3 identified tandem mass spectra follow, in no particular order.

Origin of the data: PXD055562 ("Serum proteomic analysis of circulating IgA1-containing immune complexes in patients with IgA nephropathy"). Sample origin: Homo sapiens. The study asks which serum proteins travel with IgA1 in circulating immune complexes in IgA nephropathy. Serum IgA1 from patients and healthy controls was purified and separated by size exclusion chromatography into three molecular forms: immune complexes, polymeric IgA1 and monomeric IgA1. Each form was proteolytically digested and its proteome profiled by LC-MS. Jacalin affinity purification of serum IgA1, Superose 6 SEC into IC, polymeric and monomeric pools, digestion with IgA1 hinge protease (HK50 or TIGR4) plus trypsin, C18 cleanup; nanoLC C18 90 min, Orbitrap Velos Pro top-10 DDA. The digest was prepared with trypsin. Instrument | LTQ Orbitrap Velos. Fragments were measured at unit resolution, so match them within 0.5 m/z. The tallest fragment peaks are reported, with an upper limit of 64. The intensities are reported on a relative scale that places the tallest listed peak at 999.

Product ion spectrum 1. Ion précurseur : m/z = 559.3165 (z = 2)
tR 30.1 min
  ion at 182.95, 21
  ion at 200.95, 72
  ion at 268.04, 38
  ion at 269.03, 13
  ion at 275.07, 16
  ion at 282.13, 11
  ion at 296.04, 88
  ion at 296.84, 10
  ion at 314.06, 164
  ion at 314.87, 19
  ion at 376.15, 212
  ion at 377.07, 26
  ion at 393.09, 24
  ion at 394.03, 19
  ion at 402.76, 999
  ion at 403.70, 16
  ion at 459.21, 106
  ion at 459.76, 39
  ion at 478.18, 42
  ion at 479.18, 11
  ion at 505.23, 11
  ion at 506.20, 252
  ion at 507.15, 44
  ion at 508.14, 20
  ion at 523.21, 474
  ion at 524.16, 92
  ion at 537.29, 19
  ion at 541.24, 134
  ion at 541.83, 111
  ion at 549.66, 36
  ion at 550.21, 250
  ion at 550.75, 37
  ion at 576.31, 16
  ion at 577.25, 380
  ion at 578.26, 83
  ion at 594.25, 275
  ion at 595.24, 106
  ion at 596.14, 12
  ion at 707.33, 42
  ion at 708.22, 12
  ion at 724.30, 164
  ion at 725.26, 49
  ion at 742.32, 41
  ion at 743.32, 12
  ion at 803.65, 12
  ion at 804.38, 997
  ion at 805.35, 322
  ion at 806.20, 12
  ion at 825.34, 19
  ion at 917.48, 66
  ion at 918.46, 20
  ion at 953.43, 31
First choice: ISNGIGTVTAGK (0.90)
Fragment annotation:
prec-H2O^2	550.21
y4	376.15
b8-H2O	724.30
y10^2	459.21
b2	200.95
y10	917.48
b8	742.32
b11-H2O	953.43
y4 iso1	377.07
b2-H2O	182.95
y10 iso1	918.46
y3	275.07
b8 iso1	743.32

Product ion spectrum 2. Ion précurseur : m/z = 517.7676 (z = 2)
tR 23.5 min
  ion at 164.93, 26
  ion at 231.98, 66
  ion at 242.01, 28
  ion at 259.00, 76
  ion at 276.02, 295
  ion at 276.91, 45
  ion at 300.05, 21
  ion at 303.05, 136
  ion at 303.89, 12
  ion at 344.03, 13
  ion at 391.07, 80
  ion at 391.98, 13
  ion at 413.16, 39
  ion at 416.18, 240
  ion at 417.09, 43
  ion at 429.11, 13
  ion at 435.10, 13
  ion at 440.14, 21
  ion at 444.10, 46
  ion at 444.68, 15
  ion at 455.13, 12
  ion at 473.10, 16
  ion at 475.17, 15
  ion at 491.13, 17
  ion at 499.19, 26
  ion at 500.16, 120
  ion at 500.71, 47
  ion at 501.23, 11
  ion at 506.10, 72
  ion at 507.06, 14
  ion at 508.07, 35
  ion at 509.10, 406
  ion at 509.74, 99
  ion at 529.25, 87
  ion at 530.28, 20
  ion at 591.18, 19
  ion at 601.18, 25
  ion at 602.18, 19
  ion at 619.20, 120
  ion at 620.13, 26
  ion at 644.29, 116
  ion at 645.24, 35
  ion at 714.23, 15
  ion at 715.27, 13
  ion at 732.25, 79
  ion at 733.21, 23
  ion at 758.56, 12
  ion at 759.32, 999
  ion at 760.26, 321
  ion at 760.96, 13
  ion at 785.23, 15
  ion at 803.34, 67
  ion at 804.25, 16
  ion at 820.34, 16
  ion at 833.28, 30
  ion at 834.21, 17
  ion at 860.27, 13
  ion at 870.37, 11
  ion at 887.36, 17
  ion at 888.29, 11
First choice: SSGASASALQR (0.95)
Fragment annotation:
prec-H2O^2	509.10
y3	416.18
b4 or y2	303.05
b8	619.20
prec-NH3^2	509.74
y8	803.34
b3	231.98
b6-NH3	444.10
y3 iso1	417.09
b8 iso1	620.13
b8-H2O	601.18
y8 iso1	804.25

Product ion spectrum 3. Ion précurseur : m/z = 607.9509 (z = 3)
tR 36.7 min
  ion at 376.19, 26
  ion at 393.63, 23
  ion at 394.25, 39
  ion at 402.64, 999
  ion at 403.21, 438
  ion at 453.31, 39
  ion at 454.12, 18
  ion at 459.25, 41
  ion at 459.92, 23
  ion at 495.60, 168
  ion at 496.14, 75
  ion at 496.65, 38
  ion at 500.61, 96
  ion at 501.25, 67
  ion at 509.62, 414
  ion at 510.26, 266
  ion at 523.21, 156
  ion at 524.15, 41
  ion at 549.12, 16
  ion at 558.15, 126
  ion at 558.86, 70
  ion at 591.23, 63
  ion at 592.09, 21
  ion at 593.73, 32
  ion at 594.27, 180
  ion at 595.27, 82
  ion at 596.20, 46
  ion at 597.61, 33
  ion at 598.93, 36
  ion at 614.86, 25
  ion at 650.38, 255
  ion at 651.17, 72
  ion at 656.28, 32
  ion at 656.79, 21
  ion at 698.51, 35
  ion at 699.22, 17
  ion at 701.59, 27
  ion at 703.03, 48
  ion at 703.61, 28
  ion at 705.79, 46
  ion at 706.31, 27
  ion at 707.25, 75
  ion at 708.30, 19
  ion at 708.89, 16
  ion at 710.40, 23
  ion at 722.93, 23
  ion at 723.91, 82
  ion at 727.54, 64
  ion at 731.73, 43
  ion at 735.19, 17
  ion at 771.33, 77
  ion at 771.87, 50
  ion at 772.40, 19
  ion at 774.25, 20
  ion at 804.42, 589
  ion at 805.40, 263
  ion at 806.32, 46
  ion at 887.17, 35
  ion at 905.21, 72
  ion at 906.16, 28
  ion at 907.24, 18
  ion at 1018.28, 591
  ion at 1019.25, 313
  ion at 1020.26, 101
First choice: AEEPAASFSQPGSMGLDK (0.90)
Fragment annotation:
y8^2	402.64
b10	1018.28
y8	804.42
b10^2	509.62
b10 iso1	1019.25
y10^2	510.26
y8 iso1	805.40
y6	650.38
b11^2	558.15
b10-H2O^2	500.61
y7	707.25
b7	656.28
y7 iso1	708.30